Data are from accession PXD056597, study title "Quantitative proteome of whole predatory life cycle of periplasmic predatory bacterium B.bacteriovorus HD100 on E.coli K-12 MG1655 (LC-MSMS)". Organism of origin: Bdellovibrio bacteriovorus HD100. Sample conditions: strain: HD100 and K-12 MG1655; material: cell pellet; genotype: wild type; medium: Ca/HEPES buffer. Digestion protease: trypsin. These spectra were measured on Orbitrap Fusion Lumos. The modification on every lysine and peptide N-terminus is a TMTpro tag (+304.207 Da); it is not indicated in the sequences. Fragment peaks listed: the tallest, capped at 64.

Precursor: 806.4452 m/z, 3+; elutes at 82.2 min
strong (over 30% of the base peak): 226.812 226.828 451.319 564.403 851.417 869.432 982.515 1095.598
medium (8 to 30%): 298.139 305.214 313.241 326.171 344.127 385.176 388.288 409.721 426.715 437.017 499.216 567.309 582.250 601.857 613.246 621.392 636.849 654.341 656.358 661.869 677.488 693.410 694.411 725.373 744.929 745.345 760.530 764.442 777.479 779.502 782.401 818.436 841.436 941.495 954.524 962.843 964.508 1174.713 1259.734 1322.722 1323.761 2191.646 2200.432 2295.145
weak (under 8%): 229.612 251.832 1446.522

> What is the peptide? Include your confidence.
* FDSAGSLIPAESNM[+15.9949]LIK, probability 0.99

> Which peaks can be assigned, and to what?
{"internal PAE": 298.139, "tag ion": 305.214, "y1": 451.319, "internal PAESN": 499.216, "y2": 564.403, "b2": 567.309, "b3": 654.341, "y9^2+": 661.869, "y3": 677.488, "b4": 725.373, "y4-CH4SO": 760.530, "b5": 782.401, "a6": 841.436, "b6-H2O": 851.417, "b6": 869.432, "a7": 954.524, "b7-H2O": 964.508, "b7": 982.515, "b8": 1095.598, "y9": 1322.722}

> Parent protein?
Lipoprotein (Bd1842, Q6MM06), residues 115 to 131.

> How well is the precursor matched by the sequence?
Referenced to the computed m/z of 806.4462, the error is -1.3 ppm.